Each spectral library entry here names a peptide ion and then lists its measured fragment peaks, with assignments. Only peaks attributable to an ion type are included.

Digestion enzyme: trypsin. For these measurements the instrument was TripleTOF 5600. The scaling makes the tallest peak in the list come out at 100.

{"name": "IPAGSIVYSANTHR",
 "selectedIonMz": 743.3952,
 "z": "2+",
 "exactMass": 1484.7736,
 "Mz": [141.101,169.095,226.118,251.100,312.176,313.148,398.238,426.235,510.242,511.326,525.307,527.268,539.322,602.812,685.337,686.849,831.373,848.401,929.470,947.465,1060.555,1147.573,1204.609,1275.642,1372.705],
 "abundance": [6,6,16,6,7,18,9,18,11,7,13,14,8,6,45,33,11,81,8,100,28,16,37,54,25],
 "assignment": ["PA-CO internal","PA internal","PAG internal","YS internal","y2","PAGS internal","a5","b5","y4-NH3","a6","PAGSIV internal","y4","b6","y11++","y6","y13++","y7-NH3","y7","y8-H2O","y8","y9","y10","y11","y12","y13"]}
Estimated probability: 99%

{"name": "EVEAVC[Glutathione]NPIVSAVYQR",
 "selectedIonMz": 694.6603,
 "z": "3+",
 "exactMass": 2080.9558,
 "Mz": [102.056,175.120,201.085,201.123,211.108,229.117,240.134,258.145,286.153,292.129,303.179,340.151,358.158,411.191,429.198,449.218,466.242,510.254,516.797,523.130,528.263,565.308,620.181,636.348,723.381,733.262,804.440,805.427,822.448,935.531,1032.387,1032.588,1050.382,1146.629,1147.437,1242.521,1260.538,1341.586,1554.699,1724.799,1835.836,1853.863,2081.967],
 "abundance": [2,3,3,12,6,8,2,4,3,2,3,12,4,18,5,6,13,13,2,3,4,19,2,19,67,3,3,3,100,5,17,16,4,4,2,3,3,3,3,3,3,4,9],
 "assignment": ["a1","y1","EA internal","a2","b2-H2O","b2","VSA-H2O internal","VSA internal","y2-NH3","YQ internal","y2","b3-H2O","b3","b4-H2O","b4","y3-NH3","y3","b5-H2O","y9++","C[Glutathione]N internal","b5","y4","C[Glutathione]NP internal","y5","y6","C[Glutathione]NPI internal","y7-H2O","y7-NH3","y7","y8","b7-H2O","y9","b7","y10","b8","b9-H2O","b9","b10-H2O","y11","y13","y14-H2O","y14","precursor"]}
Estimated probability: 90%